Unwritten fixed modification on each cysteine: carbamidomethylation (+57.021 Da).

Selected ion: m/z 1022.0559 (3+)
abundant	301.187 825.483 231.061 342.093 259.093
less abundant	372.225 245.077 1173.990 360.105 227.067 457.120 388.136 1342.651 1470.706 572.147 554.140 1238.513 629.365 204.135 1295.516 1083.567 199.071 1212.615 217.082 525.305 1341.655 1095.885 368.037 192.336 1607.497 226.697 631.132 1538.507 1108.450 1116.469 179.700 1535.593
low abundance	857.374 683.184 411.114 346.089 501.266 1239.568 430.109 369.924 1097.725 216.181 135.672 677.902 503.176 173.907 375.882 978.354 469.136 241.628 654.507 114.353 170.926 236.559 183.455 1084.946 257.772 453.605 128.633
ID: EDDDDEDDEEEEEEEEEEPVKEAPGK (near certain)
Chemical formula: C121H178N28O65
Theoretical neutral mass: 3063.1484 Da
Intensity explained: 58%
Backbone bonds with an ion: 13 of 25
Species: Homo sapiens
Order taken from the database: E1-D2, D5-E13, P19-V20, G25-K26
What each peak is: y2 (204.135), a2 (217.082), b2-H2O (227.067), internal DD (231.061), b2 (245.077), internal EE (259.093), y3 (301.187), b3-H2O (342.093), internal DDD (346.089), b3 (360.105), y4 (372.225), internal EEE (388.136), b4-H2O (457.120), y5 (501.266), internal PVKEA (525.305), b5-H2O (572.147), y6 (629.365), y8 (825.483), y10 (1083.567), y11 (1212.615), y22^2+ (1295.516), y12 (1341.655), y12 13C (1342.651), y13 (1470.706)

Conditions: organism=Homo sapiens. Sample conditions: clinical group: histologically normal; time: adult; material: pancreas; extract: basic reversed-phase peptide fractionation; method: basic reversed-phase fractionation, LTQ Orbitrap Elite; fraction: 08. Dissociation method: HCD.